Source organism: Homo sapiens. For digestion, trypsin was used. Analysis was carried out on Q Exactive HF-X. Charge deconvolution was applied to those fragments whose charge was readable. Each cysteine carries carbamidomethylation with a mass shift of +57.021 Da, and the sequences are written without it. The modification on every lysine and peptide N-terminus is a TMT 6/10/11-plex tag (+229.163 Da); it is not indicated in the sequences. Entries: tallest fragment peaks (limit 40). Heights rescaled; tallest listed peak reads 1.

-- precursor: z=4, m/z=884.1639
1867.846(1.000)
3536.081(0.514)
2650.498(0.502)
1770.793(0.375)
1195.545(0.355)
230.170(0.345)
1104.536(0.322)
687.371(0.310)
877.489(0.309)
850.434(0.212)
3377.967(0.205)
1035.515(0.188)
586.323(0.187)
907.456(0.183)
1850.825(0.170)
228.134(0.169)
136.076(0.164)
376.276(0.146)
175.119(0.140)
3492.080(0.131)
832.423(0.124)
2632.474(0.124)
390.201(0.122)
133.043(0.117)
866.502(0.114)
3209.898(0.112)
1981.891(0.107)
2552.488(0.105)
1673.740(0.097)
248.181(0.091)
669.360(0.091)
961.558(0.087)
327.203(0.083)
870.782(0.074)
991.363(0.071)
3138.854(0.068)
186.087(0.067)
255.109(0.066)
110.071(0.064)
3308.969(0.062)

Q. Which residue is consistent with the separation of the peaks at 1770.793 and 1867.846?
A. Measured gap 97.053 versus residue mass 97.053: a match to proline (P).

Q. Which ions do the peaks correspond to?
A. {"y1 +R": 175.119, "y5": 877.489, "y11": 1673.740, "y12 +P": 1770.793, "y13 +P": 1867.846, "y14 +N": 1981.891, "b1 +C": 390.201, "b3 +PV": 586.323, "b4 +T": 687.371, "b5 +Y": 850.434, "b6 +G": 907.456, "b7 +Q": 1035.515, "b8 +C": 1195.545, "y13-NH3": 1850.825, "b4-H2O": 669.360, "b5-H2O": 832.423, "int(GQ)": 186.087, "int(LN)": 228.134, "immonium C(cam)": 133.043, "immonium Y": 136.076, "cleaved tag": 230.170}

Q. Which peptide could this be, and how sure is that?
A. CPVTYGQCLMLNPPNFCEMDGQCKR (firm)

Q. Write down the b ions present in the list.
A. b1, b3, b4, b5, b6, b7 and b8.

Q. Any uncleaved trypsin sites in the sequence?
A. The enzyme failed to cut after K24, giving a count of 1.

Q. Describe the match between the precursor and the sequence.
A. The theoretical m/z is 884.1637, which gives an error of +0.2 ppm.